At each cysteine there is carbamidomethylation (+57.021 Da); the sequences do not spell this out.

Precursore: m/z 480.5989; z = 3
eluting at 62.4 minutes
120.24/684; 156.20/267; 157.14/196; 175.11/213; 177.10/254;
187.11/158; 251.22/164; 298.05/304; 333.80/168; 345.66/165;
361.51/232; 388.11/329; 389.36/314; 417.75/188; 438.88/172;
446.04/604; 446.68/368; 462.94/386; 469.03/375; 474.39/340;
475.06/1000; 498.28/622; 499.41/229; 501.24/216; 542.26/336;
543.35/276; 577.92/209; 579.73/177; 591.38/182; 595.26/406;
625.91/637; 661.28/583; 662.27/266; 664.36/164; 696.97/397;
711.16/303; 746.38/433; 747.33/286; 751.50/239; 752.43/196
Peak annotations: y(1)+ +R at 175.11; y(4)+ +GFY at 542.26; y(6)+ +GF at 746.38; b(4)+ at 498.28; b(5)+ +P at 595.26; b(7)+ +VG at 751.50; imm(F) at 120.24; b(4)+ iso1 at 499.41
Interpretation: VRIEPVGFGFYR - secure, 99%
Mods: none
Formula: C69H102N18O16
Intensity explained: 24%
Bonds covered: 6 of 11
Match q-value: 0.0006
Precursor neutral mass: 1438.775 Da

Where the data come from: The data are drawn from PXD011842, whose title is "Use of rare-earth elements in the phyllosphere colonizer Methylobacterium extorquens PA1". The analysed material came from Methylorubrum extorquens PA1. Sample conditions: strain: PA1; material: bacterial cells; setting: in planta (Arabidopsis thaliana phyllosphere). Digestion of the proteins employed trypsin. Fragmentation by HCD; spectra measured on Orbitrap Fusion. Low-resolution MS/MS; allow 0.5 m/z on fragment masses.